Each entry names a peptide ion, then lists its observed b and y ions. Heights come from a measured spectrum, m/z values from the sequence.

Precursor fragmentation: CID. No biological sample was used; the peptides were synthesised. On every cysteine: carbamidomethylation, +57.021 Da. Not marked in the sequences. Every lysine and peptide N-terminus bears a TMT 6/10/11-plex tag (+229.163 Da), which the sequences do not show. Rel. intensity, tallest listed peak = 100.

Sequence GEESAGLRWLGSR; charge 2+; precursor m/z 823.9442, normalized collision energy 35
287.192;5% = b1
319.172;6% = y3
387.722;15% = y6++
416.234;46% = b2
432.257;11% = y4
444.264;2% = y7++
472.775;3% = y8++
508.293;3% = y9++
515.280;20% = b8++
545.277;57% = b3
551.809;29% = y10++
608.320;8% = b9++
616.331;62% = y11++
618.336;41% = y5
632.309;18% = b4
664.862;20% = b10++
693.372;16% = b11++
703.346;17% = b5
736.888;100% = b12++
760.367;18% = b6
774.437;8% = y6
873.452;16% = b7
944.542;6% = y8
1015.580;9% = y9
1029.553;29% = b8
1102.612;44% = y10
1215.632;10% = b9
1231.654;14% = y11
1328.716;6% = b10
1385.737;4% = b11
1472.770;33% = b12

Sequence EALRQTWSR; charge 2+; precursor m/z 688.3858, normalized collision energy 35
262.151;4% = y2
359.213;20% = b1
414.250;4% = b5++
430.250;10% = b2
448.230;6% = y3
464.774;2% = b6++
473.764;4% = y7++
509.283;100% = y8++
543.334;12% = b3
549.278;10% = y4
557.814;12% = b7++
601.330;40% = b8++
677.337;12% = y5
699.435;16% = b4
827.494;4% = b5
833.438;4% = y6
928.541;6% = b6
1017.559;14% = y8
1114.621;6% = b7
1201.653;32% = b8

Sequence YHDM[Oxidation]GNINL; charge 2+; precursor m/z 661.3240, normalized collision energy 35
246.145;4% = y2
359.229;2% = y3
393.234;2% = b1
396.681;4% = b4++
473.272;4% = y4
482.213;72% = b6++
530.292;17% = y5
538.755;70% = b7++
595.777;100% = b8++
645.319;13% = b3
677.329;2% = y6
792.356;9% = y7
849.376;2% = b5
963.419;9% = b6
1076.503;15% = b7

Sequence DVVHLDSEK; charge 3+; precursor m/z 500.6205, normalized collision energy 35
410.734;1% = y5++
479.264;9% = y6++
505.318;19% = y2
543.334;100% = b3
578.332;4% = y8++
592.350;73% = y3
680.393;35% = b4
707.377;78% = y4
820.461;28% = y5

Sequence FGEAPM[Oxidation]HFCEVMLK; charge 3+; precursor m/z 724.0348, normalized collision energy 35
376.276;78% = y1
377.239;17% = b1
489.360;78% = y2
508.247;56% = b7++
563.303;33% = b3
578.309;6% = y7++
581.781;72% = b8++
620.400;100% = y3
634.340;33% = b4
646.838;28% = y8++
661.797;39% = b9++
719.469;11% = y4
726.318;17% = b10++
731.393;6% = b5
768.882;11% = y10++
775.852;72% = b11++
804.401;39% = y11++
841.372;44% = b12++
848.511;61% = y5
878.428;33% = b6
897.433;33% = y13++
1008.542;83% = y6
1015.487;17% = b7
1155.610;28% = y7
1292.669;6% = y8

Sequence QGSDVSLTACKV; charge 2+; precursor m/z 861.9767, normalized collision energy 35
358.229;14% = b1
415.250;5% = b2
475.344;10% = y2
502.282;7% = b3
617.309;100% = b4
635.375;21% = y3
706.412;22% = y4
716.378;22% = b5
803.410;48% = b6
807.460;32% = y5
916.494;16% = b7
920.544;16% = y6
1007.576;41% = y7
1017.541;12% = b8
1088.578;11% = b9
1106.644;76% = y8
1221.671;10% = y9
1248.609;8% = b10
1308.703;6% = y10
1365.724;26% = y11

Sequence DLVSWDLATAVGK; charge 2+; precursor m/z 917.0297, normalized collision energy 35
345.197;39% = b1
376.276;12% = y1
433.297;41% = y2
458.281;39% = b2
532.366;23% = y3
557.350;48% = b3
603.403;21% = y4
644.382;31% = b4
704.450;33% = y5
775.488;34% = y6
830.461;18% = b5
888.572;93% = y7
945.488;100% = b6
1003.599;42% = y8
1058.572;24% = b7
1129.609;24% = b8
1189.678;36% = y9
1230.657;10% = b9
1276.710;48% = y10
1301.694;12% = b10
1375.778;15% = y11
1400.762;19% = b11
1457.784;5% = b12
1488.862;11% = y12

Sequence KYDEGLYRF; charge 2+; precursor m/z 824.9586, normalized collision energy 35
322.187;1% = y2
485.251;2% = y3
497.784;3% = b4++
526.295;2% = b5++
582.837;5% = b6++
587.428;8% = b1
655.356;27% = y5
664.369;7% = b7++
742.419;20% = b8++
750.491;7% = b2
784.399;82% = y6
865.518;100% = b3
899.426;3% = y7
994.561;14% = b4
1051.582;1% = b5
1062.489;7% = y8
1164.667;4% = b6
1327.730;3% = b7

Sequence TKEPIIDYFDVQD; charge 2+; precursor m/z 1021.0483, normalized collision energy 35
570.873;5% = b6++
628.387;35% = b7++
688.476;3% = b2
709.918;12% = b8++
783.453;12% = b9++
786.330;2% = y6
817.518;10% = b3
840.966;100% = b10++
890.500;44% = b11++
901.357;1% = y7
914.571;2% = b4
954.530;41% = b12++
1027.655;3% = b5
1140.739;7% = b6
1224.578;1% = y10
1255.766;12% = b7
1418.830;3% = b8
1565.898;2% = b9
1680.925;2% = b10
1779.993;2% = b11

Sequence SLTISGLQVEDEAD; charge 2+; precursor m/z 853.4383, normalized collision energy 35
317.202;4% = b1
430.286;17% = b2
449.151;9% = y4
531.334;19% = b3
578.194;26% = y5
644.418;100% = b4
677.262;36% = y6
731.450;36% = b5
788.472;28% = b6
805.321;62% = y7
901.556;81% = b7
918.405;6% = y8
975.427;17% = y9
1029.614;60% = b8
1062.459;81% = y10
1128.683;72% = b9
1175.543;11% = y11
1257.725;40% = b10
1276.590;15% = y12
1372.752;6% = b11
1389.674;4% = y13
1501.795;2% = b12